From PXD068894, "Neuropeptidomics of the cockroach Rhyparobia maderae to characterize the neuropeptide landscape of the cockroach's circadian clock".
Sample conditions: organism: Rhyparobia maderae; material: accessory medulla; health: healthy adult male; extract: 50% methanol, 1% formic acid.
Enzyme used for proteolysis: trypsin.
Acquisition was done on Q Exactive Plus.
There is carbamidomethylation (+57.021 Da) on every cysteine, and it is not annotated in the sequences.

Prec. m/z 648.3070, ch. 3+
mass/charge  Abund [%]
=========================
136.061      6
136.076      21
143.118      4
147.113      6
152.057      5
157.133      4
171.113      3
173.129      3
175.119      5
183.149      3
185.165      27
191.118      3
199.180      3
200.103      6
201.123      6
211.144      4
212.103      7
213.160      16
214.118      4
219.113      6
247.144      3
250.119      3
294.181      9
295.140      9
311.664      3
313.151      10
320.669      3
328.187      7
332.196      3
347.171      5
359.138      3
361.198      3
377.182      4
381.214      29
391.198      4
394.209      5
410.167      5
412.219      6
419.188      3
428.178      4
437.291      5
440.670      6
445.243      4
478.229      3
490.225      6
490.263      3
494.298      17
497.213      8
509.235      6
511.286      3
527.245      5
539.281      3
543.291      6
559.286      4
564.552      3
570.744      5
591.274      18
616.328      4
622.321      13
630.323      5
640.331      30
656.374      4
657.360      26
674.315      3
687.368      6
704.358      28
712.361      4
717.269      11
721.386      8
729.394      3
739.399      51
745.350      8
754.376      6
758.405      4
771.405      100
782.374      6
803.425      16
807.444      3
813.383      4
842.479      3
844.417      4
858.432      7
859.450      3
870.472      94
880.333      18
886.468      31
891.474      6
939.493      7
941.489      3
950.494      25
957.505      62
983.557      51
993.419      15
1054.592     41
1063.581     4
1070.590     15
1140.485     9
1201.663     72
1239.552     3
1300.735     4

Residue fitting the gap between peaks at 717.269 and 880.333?
Spacing 163.064 -> tyrosine (Y), residue mass 163.063.

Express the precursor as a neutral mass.
First m/z − 1.00728, then × 3: 1941.899 Da.

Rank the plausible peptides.
#1 M(ox)HGDLM(ox)YLFVITAEDR: 95%

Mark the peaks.
mz,ion
136.076,imm. Y
175.119,y1
359.138,b6²⁺
419.188,y3
440.670,b7²⁺
490.225,y4
497.213,b8²⁺
570.744,b9²⁺
591.274,y5
704.358,y6
717.269,b6
803.425,y7
880.333,b7
950.494,y8
993.419,b8
1063.581,y9
1140.485,b9
1239.552,b10

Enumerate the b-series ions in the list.
b6, b7, b8, b9 and b10.

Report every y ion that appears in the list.
y1, y3, y4, y5, y6, y7, y8 and y9.

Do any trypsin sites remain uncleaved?
Zero missed sites.

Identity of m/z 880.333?
m/z 880.333: b7, the first 7 residues (MHGDLMY), charge 1+.